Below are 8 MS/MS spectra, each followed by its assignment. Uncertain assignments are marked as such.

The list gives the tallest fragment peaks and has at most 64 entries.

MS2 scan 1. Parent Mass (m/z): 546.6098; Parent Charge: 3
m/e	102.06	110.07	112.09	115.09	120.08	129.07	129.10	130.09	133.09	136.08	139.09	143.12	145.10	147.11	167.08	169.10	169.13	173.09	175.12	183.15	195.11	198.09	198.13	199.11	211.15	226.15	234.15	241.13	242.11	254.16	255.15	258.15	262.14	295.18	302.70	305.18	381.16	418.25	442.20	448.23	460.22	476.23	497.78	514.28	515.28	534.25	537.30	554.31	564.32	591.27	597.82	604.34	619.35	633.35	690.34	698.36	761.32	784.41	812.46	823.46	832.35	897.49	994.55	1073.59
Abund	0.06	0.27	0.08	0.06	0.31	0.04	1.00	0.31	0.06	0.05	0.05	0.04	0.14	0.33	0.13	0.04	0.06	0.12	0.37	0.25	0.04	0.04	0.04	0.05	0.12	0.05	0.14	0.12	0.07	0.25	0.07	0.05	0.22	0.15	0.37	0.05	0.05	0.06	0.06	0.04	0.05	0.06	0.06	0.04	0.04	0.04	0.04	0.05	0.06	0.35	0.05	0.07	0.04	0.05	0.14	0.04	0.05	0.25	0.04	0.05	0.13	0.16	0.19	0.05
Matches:
1. TAS[Phospho]PKPGTTIKVDDK: 98%
Precursor error: +0.2 ppm
Explained intensity: 31%
Cleavages seen: 6 of 14
Residues the ladder does not order: T1-A2, S3-K5, P6-I10, V12-D13
Fragment matches: y1 at 147.11, y2 at 262.14, y4 at 476.23, y5 at 604.34, y10 at 1073.59, y10++ at 537.30, b2 at 173.09, y1-H2O at 129.10, y1-NH3 at 130.09, b3-H3PO4 at 242.11, b6-H3PO4 at 564.32, a2 at 145.10

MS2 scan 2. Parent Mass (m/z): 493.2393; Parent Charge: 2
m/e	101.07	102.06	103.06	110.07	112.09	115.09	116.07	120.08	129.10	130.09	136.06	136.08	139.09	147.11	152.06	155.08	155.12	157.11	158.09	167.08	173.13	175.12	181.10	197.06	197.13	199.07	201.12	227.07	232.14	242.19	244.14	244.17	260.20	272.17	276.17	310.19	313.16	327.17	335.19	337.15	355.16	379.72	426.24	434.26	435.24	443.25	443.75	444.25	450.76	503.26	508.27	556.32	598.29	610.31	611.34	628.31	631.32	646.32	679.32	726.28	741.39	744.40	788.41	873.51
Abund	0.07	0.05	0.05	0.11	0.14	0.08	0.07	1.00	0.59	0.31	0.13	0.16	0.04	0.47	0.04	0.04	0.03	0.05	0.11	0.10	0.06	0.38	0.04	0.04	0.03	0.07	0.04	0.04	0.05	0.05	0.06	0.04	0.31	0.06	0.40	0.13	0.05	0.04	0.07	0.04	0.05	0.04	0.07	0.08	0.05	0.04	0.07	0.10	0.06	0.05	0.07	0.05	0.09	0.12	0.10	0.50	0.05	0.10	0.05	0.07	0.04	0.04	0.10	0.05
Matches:
1. RSSLS[Phospho]DLK: 55%
2. RSS[Phospho]LSDLK: 40%
Fragment matches under the best match: y1 at 147.11, y2 at 260.20, b2 at 244.14, b4 at 444.25, b6 at 726.28, y1-H2O at 129.10, y1-NH3 at 130.09, y2-H2O at 242.19, b3-H2O at 313.16, b4-H2O at 426.24, b6-H3PO4 at 628.31, b7-H3PO4 at 741.39, imm. R-NH3 at 112.09

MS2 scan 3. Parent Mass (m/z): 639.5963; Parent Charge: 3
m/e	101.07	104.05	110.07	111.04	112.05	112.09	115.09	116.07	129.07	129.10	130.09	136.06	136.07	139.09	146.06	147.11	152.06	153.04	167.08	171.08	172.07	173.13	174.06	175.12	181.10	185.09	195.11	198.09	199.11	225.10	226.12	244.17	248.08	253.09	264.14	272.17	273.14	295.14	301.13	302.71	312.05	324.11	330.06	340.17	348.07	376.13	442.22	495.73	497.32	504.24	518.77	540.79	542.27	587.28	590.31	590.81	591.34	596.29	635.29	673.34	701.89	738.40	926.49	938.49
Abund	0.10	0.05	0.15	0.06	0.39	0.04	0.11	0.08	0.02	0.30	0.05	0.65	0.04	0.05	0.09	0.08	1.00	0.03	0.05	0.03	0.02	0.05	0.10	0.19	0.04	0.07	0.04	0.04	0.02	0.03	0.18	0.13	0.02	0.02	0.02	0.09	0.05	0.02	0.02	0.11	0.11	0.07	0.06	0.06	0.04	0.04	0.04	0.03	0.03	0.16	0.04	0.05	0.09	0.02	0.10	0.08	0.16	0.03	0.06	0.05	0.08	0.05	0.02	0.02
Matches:
1. [Acetyl]-MDPQNPSS[Phospho]AGHNQQQR: 85%
2. [Acetyl]-MDPQNPS[Phospho]SAGHNQQQR: 5%
Precursor error: +2.0 ppm
Explained intensity: 17%
Cleavages seen: 3 of 15
Residues the ladder does not order: D2-H11, N12-Q15
Fragment matches under the best match: y1 at 175.12, y5 at 673.34, b1 at 174.06, y4-NH3 at 542.27, y9-H3PO4++ at 504.24, y11-H3PO4++ at 596.29, a1 at 146.06, imm. Q at 101.07, imm. M at 104.05, imm. H at 110.07, imm. R-NH3 at 112.09

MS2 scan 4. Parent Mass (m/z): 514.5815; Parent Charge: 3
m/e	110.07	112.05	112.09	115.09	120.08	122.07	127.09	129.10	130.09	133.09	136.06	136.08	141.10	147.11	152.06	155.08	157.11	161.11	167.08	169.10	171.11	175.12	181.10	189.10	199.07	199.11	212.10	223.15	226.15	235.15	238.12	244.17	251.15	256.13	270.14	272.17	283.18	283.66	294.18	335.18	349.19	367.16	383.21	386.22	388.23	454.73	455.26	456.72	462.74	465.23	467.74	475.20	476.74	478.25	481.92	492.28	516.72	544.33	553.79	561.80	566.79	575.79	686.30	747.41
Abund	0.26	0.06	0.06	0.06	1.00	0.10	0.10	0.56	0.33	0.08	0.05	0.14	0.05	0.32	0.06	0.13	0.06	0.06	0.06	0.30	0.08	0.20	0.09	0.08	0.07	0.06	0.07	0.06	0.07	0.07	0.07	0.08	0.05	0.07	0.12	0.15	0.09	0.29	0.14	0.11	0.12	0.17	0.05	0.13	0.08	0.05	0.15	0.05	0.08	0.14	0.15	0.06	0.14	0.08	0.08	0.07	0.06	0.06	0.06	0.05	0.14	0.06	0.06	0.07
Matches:
1. RRPSS[Phospho]MPGTPTFK: 60%
2. RRPS[Phospho]SMPGTPTFK: 40%
Fragment matches under the best match: y1 at 147.11, y2 at 294.18, y4 at 492.28, y7 at 747.41, b2++ at 157.11, b8++ at 475.20, y1-H2O at 129.10, y1-NH3 at 130.09, b5-H3PO4++ at 283.66, b6-H3PO4++ at 349.19, b9-H3PO4++ at 476.74, b9-H2O++ at 516.72, b11-H3PO4++ at 575.79, prec-H3PO4+++ at 481.92, int PGT-H2O at 238.12, int PGT at 256.13, imm. R-NH3 at 112.09, imm. F at 120.08

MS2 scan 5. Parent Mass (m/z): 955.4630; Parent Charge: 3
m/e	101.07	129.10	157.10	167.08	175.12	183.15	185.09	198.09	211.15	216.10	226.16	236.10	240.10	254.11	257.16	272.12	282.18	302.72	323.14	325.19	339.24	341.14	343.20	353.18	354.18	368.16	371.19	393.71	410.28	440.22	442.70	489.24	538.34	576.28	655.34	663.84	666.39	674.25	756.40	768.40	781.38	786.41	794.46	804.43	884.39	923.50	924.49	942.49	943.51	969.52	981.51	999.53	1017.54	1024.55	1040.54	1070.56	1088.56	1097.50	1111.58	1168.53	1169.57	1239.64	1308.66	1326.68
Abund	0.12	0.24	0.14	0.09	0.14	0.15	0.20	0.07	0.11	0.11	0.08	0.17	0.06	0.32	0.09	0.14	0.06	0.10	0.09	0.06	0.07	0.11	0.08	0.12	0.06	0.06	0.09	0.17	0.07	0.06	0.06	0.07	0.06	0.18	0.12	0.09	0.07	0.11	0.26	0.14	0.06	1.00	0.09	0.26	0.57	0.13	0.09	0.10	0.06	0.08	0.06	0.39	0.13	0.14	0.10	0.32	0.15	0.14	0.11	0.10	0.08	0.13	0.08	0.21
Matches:
1. KPLAQQQETSQSPSSVAGGVPLSGTSS[Phospho]R: 35%
2. KPLAQQQETSQSPSSVAGGVPLSGT[Phospho]SSR: 30%
3. KPLAQQQETSQSPSSVAGGVPLSGTS[Phospho]SR: 25%
Fragment matches under the best match: y1 at 175.12, y6 at 674.25, y8 at 884.39, y8++ at 442.70, y11 at 1097.50, y12 at 1168.53, b2 at 226.16, b3 at 339.24, b4 at 410.28, b5 at 538.34, b6 at 666.39, b7 at 794.46, b8 at 923.50, b9 at 1024.55, b10 at 1111.58, b11 at 1239.64, b12 at 1326.68, b12++ at 663.84, y5-H3PO4 at 489.24, y6-H3PO4 at 576.28, y8-H3PO4 at 786.41, y8-H3PO4++ at 393.71, y10-H3PO4 at 942.49, y11-H3PO4 at 999.53, y12-H3PO4 at 1070.56, b6-NH3++ at 325.19, b12-H2O at 1308.66, int GV-CO at 129.10, int GV at 157.10, int SP-H2O at 167.08, int PL-CO at 183.15, int SP at 185.09, int SQ-H2O at 198.09, int PL at 211.15, int SQ at 216.10, int SPS-H2O at 254.11, int SPS at 272.12, int PLA at 282.18, int PSSV at 371.19, imm. Q at 101.07

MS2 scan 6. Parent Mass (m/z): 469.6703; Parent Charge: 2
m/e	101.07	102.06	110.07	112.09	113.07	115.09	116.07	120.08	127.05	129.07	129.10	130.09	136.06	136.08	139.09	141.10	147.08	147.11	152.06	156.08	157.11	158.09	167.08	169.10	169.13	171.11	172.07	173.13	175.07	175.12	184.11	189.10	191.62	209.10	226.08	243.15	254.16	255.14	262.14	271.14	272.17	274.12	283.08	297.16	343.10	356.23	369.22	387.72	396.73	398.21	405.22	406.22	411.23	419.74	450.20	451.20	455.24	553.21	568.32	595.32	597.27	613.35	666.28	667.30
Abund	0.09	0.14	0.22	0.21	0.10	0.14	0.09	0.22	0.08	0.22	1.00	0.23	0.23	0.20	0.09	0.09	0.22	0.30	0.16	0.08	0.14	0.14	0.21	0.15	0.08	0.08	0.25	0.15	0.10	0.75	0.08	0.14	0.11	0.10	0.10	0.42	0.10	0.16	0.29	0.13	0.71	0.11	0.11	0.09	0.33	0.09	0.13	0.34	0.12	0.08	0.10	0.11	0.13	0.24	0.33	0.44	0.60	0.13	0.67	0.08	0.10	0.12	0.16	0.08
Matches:
1. SSS[Phospho]FGMDK: 65%
2. SS[Phospho]SFGMDK: 15%
3. S[Phospho]SSFGMDK: 10%
Fragment matches under the best match: y1 at 147.11, y2 at 262.14, y4 at 450.20, y5 at 597.27, b2 at 175.07, y1-H2O at 129.10, y1-NH3 at 130.09, a2 at 147.08, imm. F at 120.08

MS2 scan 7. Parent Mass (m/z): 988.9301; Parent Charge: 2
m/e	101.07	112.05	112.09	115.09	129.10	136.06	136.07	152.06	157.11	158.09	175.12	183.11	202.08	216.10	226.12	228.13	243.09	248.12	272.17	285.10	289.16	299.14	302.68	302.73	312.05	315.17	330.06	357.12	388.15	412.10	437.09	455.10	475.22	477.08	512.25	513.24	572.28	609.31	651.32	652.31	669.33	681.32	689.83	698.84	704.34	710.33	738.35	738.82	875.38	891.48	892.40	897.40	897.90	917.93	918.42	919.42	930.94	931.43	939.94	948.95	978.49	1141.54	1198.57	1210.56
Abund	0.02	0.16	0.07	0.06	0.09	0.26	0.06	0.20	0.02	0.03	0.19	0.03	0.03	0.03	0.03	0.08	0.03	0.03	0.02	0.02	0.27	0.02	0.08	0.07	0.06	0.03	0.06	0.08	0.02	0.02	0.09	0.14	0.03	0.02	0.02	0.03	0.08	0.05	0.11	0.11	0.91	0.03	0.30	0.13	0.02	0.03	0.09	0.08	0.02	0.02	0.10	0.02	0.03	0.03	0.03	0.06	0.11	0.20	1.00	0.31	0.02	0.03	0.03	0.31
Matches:
1. LNSADYGYTRS[Phospho]PPGEGGR: 99%
Precursor error: +1.6 ppm
Explained intensity: 57%
Cleavages seen: 9 of 17
Residues the ladder does not order: L1-N2, A4-D5, Y6-R10, G14-E15
Fragment matches: y1 at 175.12, y3 at 289.16, y5 at 475.22, y6 at 572.28, y7 at 669.33, y13++ at 738.82, b2 at 228.13, b3 at 315.17, b10 at 1141.54, y1-H2O at 157.11, y1-NH3 at 158.09, y7-H2O at 651.32, y7-NH3 at 652.31, y8-H3PO4 at 738.35, y13-H3PO4++ at 689.83, b11-H3PO4 at 1210.56, prec-H3PO4++ at 939.94, int NS at 202.08, int NSAD at 388.15, imm. R-NH3 at 112.09, imm. Y at 136.07

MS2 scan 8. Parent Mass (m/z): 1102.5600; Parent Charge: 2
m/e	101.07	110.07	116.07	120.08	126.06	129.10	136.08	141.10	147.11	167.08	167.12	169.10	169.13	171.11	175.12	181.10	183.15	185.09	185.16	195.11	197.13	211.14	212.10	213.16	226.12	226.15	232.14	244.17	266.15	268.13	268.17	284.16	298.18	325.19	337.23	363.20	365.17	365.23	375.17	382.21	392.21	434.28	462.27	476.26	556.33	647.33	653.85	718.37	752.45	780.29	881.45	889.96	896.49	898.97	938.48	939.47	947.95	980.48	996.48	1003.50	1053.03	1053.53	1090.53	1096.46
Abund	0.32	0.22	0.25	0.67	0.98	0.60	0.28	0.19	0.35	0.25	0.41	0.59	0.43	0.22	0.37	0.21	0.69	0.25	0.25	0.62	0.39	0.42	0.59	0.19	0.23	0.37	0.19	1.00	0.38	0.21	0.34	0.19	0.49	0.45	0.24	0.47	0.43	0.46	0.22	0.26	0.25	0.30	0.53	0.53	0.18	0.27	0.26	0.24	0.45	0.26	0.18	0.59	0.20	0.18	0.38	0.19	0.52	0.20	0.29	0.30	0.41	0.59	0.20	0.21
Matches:
1. LVPPPAVTSFVALDQGNSS[Phospho]PK: 80%
2. LVPPPAVTSFVALDQGNS[Phospho]SPK: 10%
Fragment matches under the best match: y1 at 147.11, y2 at 244.17, y10 at 1096.46, y18++ at 947.95, y19++ at 996.48, b2 at 213.16, y1-H2O at 129.10, y2-H2O at 226.15, y7-NH3 at 780.29, y18-H3PO4++ at 898.97, a2 at 185.16, imm. Q at 101.07, imm. F at 120.08

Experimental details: Sample species: Neurospora crassa. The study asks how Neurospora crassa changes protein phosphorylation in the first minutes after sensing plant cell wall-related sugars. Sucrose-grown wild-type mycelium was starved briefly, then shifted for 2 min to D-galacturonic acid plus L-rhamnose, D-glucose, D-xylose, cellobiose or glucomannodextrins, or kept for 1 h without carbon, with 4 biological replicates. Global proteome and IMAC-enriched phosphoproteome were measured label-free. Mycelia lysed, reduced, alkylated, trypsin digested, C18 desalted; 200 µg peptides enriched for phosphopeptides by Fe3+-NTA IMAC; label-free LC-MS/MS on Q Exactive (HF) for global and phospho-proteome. Cleaved with trypsin.